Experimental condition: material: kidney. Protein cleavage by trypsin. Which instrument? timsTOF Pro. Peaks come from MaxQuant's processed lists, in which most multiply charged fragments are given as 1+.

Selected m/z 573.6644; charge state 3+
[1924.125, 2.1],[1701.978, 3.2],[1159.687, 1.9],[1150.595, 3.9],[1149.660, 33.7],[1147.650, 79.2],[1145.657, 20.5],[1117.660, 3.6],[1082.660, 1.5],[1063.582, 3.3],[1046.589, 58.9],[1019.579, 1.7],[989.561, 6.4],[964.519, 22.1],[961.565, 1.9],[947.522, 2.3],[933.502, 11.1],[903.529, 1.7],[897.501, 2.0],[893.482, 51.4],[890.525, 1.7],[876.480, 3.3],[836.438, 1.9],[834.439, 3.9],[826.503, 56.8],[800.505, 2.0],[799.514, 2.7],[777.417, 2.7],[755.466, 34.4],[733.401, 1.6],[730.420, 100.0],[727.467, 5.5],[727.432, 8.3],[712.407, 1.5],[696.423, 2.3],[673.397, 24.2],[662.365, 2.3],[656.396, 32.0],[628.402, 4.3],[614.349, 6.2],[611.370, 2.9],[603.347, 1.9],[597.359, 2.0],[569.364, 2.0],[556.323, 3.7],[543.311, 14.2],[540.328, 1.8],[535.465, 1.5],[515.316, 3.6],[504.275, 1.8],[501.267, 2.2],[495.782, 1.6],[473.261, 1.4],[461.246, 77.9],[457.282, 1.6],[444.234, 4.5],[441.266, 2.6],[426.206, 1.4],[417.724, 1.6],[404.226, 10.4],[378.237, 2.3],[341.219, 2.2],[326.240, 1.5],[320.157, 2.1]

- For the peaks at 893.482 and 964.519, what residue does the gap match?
  Subtraction gives 71.037, which matches the residue mass of alanine (A) (71.037).

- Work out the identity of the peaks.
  {"y3": 404.226, "y4": 461.246, "y6": 673.397, "y7": 730.420, "y8": 893.482, "y9": 964.519, "y10": 1063.582, "b5": 543.311, "b6": 656.396, "b7": 755.466, "b7^2": 378.237, "b8": 826.503, "b9": 989.561, "b10": 1046.589, "b11": 1145.657, "y5-H2O": 556.323, "y7-H2O": 712.407, "a5": 515.316, "a6": 628.402, "a7": 727.467, "a9": 961.565, "a11": 1117.660}

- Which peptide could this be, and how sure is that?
  1) SKDIVLVAYGVLGTQR, probability 99%

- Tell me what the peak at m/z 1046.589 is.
  m/z 1046.589 is due to b10, that is, the first 10 residues (SKDIVLVAYG), charge 1+.